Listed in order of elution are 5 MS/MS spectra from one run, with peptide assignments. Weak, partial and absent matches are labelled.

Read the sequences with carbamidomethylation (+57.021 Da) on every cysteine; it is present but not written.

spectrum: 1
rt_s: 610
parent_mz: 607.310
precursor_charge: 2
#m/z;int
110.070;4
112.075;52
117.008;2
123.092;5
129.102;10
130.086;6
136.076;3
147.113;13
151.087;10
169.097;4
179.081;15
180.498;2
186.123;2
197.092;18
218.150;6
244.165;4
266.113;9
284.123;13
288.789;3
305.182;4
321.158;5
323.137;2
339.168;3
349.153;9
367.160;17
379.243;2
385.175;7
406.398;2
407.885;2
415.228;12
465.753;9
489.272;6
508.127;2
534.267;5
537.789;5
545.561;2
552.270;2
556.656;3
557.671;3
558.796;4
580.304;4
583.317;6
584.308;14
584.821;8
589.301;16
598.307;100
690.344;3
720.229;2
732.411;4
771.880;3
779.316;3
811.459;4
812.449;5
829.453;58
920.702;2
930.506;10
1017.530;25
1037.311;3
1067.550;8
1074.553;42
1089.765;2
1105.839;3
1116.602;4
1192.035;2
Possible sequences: {"[+42.0106]-PGSTPSRPSSAK": 0.99}
Assignments:
112.075	a_1
129.102	y_1-H2O
130.086	y_1-NH3
147.113	y_1
169.097	a_2
179.081	b_2-H2O
197.092	b_2
218.150	y_2
266.113	b_3-H2O
284.123	b_3
305.182	y_3
367.160	b_4-H2O
385.175	b_4
415.228	y_8(2+)
465.753	y_9(2+)
489.272	y_5
534.267	b_11(2+)
537.789	y_11(2+)
598.307	precursor-H2O(2+)
732.411	y_7
829.453	y_8
930.506	y_9
1017.530	y_10
1074.553	y_11

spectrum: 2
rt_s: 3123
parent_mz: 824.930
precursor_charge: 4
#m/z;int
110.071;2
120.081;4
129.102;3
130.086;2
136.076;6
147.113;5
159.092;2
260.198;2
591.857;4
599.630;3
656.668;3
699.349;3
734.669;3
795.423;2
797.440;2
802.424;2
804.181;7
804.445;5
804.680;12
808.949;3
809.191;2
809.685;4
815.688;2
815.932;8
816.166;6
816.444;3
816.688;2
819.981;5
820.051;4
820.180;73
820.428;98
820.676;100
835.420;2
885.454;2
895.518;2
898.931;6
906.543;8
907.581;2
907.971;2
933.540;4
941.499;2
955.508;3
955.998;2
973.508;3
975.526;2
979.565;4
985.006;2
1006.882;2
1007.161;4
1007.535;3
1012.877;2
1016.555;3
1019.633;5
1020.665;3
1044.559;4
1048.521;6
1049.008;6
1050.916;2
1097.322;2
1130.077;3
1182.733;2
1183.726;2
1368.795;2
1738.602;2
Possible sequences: {"[+43.0058]-M[+15.9949]GDHLTNLHRLGGPEAGLGEYLFERLTLK": 0.60}
Assignments:
110.071	imm H
120.081	imm F
129.102	y_1-H2O
130.086	y_1-NH3
136.076	imm Y
147.113	y_1
260.198	y_2
591.857	y_9(2+)
820.428	precursor-H2O(4+)
820.676	precursor-NH3(4+)
906.543	y_7
975.526	y_18(2+)
1019.633	y_8
1049.008	b_20-H2O(2+)

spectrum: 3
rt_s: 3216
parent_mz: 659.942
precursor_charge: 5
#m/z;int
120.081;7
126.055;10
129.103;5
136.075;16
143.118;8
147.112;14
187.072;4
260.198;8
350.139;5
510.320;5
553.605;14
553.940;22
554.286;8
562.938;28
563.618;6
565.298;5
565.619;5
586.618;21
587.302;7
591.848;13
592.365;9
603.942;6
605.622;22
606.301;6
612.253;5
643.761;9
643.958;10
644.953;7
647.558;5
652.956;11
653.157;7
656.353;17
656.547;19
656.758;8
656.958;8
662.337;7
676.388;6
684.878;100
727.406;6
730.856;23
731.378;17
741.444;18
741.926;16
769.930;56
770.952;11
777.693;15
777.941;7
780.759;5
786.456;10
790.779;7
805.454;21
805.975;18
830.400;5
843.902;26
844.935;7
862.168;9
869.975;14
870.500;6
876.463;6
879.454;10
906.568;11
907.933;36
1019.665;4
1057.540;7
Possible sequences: {"[+42.0106]-M[+15.9949]GDHLTNLHRLGGPEAGLGEYLFERLTLK": 0.90}
Assignments:
120.081	imm F
129.103	y_1-H2O
136.075	imm Y
147.112	y_1
187.072	int(GE)
260.198	y_2
510.320	y_8(2+)
562.938	b_15(3+)
586.618	b_16(3+)
591.848	y_9(2+)
605.622	b_17(3+)
612.253	b_5
656.547	precursor-NH3(5+)
662.337	b_19(3+)
684.878	y_11(2+)
730.856	b_13(2+)
769.930	y_13(2+)
805.454	y_14(2+)
843.902	b_15(2+)
869.975	y_15(2+)
907.933	b_17(2+)

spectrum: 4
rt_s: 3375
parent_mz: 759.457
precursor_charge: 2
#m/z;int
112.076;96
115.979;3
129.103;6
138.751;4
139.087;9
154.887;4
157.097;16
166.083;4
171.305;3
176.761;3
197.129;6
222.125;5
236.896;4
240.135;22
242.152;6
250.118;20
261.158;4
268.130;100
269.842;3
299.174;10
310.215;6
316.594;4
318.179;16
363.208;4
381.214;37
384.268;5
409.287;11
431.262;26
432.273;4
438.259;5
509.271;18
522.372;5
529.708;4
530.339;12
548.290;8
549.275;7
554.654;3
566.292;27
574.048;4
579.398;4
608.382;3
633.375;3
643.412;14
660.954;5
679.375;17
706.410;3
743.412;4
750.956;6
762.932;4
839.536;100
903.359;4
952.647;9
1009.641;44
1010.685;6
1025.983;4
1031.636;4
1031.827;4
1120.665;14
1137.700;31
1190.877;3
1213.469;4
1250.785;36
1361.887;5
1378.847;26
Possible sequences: {"[+42.0106]-PQLQGIPVLVLGNK": 0.99}
Assignments:
112.076	a_1
129.103	y_1-H2O
197.129	int(PV)
240.135	a_2
242.152	int(QL)
250.118	b_2-H2O
261.158	y_2
268.130	b_2
299.174	int(LQG)
310.215	int(IPV)
318.179	y_3
363.208	b_3-H2O
381.214	b_3
431.262	y_4
509.271	b_4
530.339	y_5
548.290	b_5-H2O
549.275	b_5-NH3
566.292	b_5
643.412	y_6
679.375	b_6
750.956	precursor-NH3(2+)
839.536	y_8
1009.641	y_10
1120.665	y_11-NH3
1137.700	y_11
1250.785	y_12
1378.847	y_13

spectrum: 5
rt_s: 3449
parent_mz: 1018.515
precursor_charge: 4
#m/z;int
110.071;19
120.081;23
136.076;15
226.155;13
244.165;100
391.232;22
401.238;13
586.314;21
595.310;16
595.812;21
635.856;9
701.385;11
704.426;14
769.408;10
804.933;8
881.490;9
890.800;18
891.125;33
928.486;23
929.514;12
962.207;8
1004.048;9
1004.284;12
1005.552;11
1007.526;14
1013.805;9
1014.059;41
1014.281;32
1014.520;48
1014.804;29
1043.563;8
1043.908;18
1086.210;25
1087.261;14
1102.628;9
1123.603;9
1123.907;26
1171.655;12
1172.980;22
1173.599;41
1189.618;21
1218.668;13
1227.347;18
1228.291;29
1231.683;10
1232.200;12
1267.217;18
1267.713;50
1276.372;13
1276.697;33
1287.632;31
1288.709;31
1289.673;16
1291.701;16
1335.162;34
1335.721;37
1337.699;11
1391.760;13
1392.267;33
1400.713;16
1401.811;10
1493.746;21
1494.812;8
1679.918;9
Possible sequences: {"LYARSLPVSDSVLSGFEQRVQEAHLTEDQIFYFPK selected as M+1": 0.70, "LYARSLPVSDSVLSGFEQRVQ[+0.9840]EAHLTEDQIFYFPK": 0.10, "LYARSLPVSDSVLSGFEQ[+0.9840]RVQEAHLTEDQIFYFPK": 0.10}
Assignments (first sequence):
110.071	imm H
120.081	imm F
136.076	imm Y
226.155	y_2-H2O
244.165	y_2
391.232	y_3
401.238	b_7(2+)
586.314	b_11-H2O(2+)
595.310	b_11(2+)
595.812	b_11(2+) M+1
635.856	b_12-H2O(2+)
701.385	b_13(2+)
890.800	b_24(3+)
928.486	b_25(3+)
1086.210	b_29(3+)
1123.907	b_30(3+)
1189.618	b_11
1287.632	y_10
1288.709	b_12
1335.162	y_22(2+)
1400.713	y_11

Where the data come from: Source organism: Homo sapiens. Proteolysis: trypsin. Method used for fragmentation: HCD.